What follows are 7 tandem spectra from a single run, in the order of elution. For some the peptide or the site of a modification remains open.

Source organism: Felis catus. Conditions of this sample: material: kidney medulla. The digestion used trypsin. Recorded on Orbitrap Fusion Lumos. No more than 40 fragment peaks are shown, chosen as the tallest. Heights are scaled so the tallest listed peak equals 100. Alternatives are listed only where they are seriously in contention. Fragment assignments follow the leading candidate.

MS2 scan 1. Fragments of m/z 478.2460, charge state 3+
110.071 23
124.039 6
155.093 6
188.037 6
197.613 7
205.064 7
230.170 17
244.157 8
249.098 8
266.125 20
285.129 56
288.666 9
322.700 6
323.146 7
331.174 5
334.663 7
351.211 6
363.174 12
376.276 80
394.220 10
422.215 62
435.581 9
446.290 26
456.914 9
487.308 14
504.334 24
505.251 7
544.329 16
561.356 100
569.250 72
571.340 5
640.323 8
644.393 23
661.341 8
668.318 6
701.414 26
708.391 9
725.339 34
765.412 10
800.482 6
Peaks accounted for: nothing assigned
Peptide call: no confident match
Neutral mass: 1431.716 Da

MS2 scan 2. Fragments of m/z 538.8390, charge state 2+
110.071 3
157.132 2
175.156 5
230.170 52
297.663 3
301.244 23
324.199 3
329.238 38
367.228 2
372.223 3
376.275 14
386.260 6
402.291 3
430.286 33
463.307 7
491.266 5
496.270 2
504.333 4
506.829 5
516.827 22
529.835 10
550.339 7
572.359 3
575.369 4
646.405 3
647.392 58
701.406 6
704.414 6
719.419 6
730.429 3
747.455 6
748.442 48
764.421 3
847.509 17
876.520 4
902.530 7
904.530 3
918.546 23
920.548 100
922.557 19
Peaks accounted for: nothing assigned
Peptide call: not identified
Neutral mass: 1075.663 Da

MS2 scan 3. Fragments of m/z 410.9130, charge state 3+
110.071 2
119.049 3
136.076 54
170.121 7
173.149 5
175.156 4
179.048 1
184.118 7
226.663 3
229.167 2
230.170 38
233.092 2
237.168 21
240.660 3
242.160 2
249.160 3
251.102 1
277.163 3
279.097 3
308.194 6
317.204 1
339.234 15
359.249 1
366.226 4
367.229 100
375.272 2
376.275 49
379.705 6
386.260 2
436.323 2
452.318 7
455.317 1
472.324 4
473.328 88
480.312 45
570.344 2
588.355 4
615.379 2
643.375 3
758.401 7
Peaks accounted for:
y1	376.275
y2	473.328
y2 2+	237.168
y3	588.355
b4	643.375
b5	758.401
b5 2+	379.705
y1-NH3	359.249
y2-H2O	455.317
y3-H2O	570.344
a4	615.379
whole tag	230.170
Peptide call: [TMT6plex]-EGARDPK[TMT6plex] - 0.30
Neutral mass: 1229.717 Da

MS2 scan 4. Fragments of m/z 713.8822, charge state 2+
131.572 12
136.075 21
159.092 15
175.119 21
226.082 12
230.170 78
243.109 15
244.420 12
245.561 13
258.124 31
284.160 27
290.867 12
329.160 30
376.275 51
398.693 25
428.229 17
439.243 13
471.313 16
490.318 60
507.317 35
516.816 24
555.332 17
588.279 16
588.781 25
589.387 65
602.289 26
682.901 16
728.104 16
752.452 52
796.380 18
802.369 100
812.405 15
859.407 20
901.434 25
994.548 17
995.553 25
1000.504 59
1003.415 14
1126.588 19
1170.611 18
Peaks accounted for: nothing assigned
Peptide call: no peptide assigned
Neutral mass: 1425.750 Da

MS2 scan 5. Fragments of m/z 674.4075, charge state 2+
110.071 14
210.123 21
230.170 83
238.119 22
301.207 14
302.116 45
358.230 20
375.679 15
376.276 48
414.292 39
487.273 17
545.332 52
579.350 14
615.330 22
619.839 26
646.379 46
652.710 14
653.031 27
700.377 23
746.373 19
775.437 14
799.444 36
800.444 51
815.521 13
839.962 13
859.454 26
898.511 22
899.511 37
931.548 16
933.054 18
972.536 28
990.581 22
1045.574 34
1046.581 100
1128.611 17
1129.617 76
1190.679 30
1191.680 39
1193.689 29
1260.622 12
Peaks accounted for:
y1	376.276
y6	990.581
b1	358.230
b2	487.273
b3	615.330
b4	746.373
b5	859.454
b6	972.536
whole tag	230.170
Peptide call: [TMT6plex]-QEQMLIK[TMT6plex] - 0.80
Neutral mass: 1346.800 Da

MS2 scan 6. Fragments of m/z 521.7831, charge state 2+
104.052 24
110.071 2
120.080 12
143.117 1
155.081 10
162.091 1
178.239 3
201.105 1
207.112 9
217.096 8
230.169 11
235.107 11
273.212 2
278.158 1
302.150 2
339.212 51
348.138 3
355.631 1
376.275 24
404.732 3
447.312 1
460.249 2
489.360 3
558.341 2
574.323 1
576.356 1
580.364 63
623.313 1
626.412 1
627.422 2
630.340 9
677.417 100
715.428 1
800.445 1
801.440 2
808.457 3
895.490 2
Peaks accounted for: nothing assigned
Peptide call: none found
Neutral mass: 1041.552 Da

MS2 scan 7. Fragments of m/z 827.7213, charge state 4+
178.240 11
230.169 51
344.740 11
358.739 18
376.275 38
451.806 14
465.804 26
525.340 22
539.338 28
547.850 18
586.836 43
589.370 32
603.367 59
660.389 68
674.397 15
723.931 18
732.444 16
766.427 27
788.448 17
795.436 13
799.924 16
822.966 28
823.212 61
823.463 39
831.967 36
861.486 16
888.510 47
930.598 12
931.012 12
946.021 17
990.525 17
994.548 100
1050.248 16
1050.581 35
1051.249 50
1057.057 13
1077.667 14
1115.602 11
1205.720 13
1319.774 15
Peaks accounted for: nothing assigned
Peptide call: no reliable match
Neutral mass: 3306.856 Da
A peptide near this m/z would explain some peaks: [TMT6plex]-K[TMT6plex]ELTFQNPDLSEVK[TMT6plex]EEEQVK[TMT6plex]/4 at m/z 827.47, with y1 376.275, y4 732.444, y5 861.486, b4 930.598, y6 990.525, b5 1077.667, b7 1319.774